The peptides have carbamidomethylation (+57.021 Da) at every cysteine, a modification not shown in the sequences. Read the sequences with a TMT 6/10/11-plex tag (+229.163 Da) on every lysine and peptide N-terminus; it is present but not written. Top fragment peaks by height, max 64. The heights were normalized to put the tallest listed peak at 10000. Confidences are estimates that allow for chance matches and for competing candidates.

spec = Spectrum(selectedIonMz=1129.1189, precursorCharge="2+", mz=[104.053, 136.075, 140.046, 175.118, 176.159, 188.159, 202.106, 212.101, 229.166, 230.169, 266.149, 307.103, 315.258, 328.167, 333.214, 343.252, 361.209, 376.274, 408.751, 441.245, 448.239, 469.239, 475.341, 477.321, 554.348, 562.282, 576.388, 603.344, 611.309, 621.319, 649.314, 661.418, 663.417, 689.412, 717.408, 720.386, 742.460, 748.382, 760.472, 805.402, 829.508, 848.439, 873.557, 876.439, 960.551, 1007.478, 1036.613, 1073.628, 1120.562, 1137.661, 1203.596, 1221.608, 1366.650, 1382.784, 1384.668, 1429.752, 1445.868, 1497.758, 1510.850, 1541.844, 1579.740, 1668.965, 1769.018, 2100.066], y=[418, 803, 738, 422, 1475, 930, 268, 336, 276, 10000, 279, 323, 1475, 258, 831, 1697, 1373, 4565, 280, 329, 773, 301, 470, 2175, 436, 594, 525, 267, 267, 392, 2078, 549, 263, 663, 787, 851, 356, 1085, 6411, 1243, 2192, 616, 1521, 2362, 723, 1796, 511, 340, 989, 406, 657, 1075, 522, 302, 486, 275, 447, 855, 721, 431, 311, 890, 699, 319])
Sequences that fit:
- MSGGSVGAMLTYLPSVTK | 0.99
Modified residues: only the fixed ones
Calculated monoisotopic mass: 2256.2264 Da
Share of listed intensity explained: 69%
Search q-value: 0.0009
Protein: glutamyl aminopeptidase (NEMVEDRAFT_v1g207110, A7S5H5)
Protein's organism: Nematostella vectensis
Precursor neutral mass: 2256.223 Da
Annotation:
104.053: imm M
136.075: imm Y
230.169: intact tag
333.214: a1
361.209: b1
376.274: y1
448.239: b2
477.321: y2
562.282: b4
576.388: y3
621.319: a5
649.314: b5
663.417: y4
720.386: a6
742.460: y5-H2O
748.382: b6
760.472: y5
805.402: b7
848.439: a8
873.557: y6
876.439: b8
1007.478: b9
1036.613: y7
1120.562: b10
1137.661: y8
1203.596: b11-H2O
1221.608: b11
1366.650: b12-H2O
1384.668: b12
1497.758: b13

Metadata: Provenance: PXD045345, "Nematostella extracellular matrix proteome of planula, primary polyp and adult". The sample was prepared from Nematostella vectensis. Sample details: material: decellularized mesoglea (extracellular matrix). Protein cleavage by trypsin. The instrument was Q Exactive.